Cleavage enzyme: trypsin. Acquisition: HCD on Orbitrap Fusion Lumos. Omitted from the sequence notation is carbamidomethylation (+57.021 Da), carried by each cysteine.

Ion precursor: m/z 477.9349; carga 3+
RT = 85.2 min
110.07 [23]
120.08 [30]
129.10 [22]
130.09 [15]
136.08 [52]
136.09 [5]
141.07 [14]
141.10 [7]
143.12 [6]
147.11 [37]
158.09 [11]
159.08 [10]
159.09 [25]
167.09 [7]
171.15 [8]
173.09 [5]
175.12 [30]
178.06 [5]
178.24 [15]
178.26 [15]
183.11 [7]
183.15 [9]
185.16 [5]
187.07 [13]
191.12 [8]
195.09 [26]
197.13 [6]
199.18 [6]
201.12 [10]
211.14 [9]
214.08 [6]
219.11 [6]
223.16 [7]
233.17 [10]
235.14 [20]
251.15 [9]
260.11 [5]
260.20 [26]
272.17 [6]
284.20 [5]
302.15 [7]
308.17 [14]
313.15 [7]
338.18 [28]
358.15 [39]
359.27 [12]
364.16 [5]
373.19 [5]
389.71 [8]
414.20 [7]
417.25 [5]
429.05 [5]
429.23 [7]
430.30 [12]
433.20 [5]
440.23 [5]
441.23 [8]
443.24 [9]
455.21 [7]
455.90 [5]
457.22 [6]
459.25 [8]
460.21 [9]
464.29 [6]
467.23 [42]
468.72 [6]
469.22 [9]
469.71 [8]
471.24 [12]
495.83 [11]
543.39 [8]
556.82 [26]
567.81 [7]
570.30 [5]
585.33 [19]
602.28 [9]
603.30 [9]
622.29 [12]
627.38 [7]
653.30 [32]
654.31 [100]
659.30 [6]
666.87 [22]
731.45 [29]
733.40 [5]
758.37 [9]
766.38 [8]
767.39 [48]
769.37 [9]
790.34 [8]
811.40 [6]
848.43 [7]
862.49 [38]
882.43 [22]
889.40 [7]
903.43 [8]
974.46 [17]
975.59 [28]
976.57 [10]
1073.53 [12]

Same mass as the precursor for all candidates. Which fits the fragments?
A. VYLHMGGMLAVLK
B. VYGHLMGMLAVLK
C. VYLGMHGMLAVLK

Option B. Matched b and y ions by option: 11 for A, 16 for B and 11 for C.

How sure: 99%
Peak labels: 110.07 immonium H, 129.10 y1-H2O, 130.09 y1-NH3, 136.08 immonium Y, 147.11 y1, 235.14 a2, 260.20 y2, 284.20 int. LAV, 302.15 b3-H2O, 308.17 int. GHL, 358.15 int. YGH, 359.27 y3, 373.19 int. GMLA, 429.23 a4, 430.30 y4, 457.22 b4, 471.24 int. YGHL, 543.39 y5, 556.82 y10++, 570.30 b5, 585.33 y11++, 666.87 y12++, 731.45 y7, 758.37 b7, 862.49 y8, 889.40 b8, 975.59 y9, 1073.53 b10